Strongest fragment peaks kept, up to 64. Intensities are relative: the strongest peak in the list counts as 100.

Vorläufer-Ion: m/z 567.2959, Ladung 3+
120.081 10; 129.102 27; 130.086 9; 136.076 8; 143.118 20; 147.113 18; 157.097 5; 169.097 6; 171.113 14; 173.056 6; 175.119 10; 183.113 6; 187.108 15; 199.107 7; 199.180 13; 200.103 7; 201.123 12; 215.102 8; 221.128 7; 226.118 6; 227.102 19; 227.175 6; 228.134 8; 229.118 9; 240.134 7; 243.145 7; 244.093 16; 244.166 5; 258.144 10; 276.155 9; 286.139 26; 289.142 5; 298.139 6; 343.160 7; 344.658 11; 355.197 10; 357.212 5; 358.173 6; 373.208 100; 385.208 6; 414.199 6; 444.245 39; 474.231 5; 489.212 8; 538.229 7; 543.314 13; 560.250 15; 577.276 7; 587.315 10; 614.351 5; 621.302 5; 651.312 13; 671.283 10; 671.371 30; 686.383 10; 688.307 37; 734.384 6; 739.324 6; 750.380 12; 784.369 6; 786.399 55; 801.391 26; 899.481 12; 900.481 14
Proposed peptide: NKDMAQLLDGAVAPEK - 0.99
Formula: C72H122N20O25S | Calculated mass: 1698.8611 Da | Mass error: +2.8 ppm | Protein: ATP synthase subunit delta (atpH, B6EHU0) | Position in protein: 41-56 | Organism: Aliivibrio salmonicida | Precursor neutral mass: 1698.866 Da
What each peak is: 129.102: y1-H2O, 130.086: y1-NH3, 143.118: int AV-CO, 147.113: y1, 169.097: int AP, 171.113: int AV, 173.056: int DG, 187.108: y3++, 199.107: int PE-CO, 199.180: int LL-CO, 200.103: int AQ, 201.123: int LD-CO, 226.118: b2-NH3, 227.102: int PE, 227.175: int LL, 228.134: int GAV, 229.118: int LD, 243.145: b2, 244.093: int DGA, 258.144: y2-H2O, 276.155: y2, 286.139: int LDG, 298.139: int APE, 343.160: int DGAV, 344.658: b6++, 355.197: y3-H2O, 358.173: b3, 373.208: y3, 444.245: y4, 489.212: b4, 543.314: y5, 560.250: b5, 614.351: y6, 671.283: b6-NH3, 671.371: y7, 688.307: b6, 784.369: b7-NH3, 786.399: y8, 801.391: b7, 899.481: y9, 900.481: y9 isotope

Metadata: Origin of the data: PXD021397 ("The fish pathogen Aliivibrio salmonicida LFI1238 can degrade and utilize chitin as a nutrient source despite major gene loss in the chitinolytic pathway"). The analysed material came from Aliivibrio salmonicida LFI1238. Sample details: strain: LFI1238; medium: minimal medium with 1% beta-chitin as sole carbon source; time: mid-exponential phase. Proteins were cut into peptides with trypsin. Data were collected with HCD fragmentation on Q Exactive.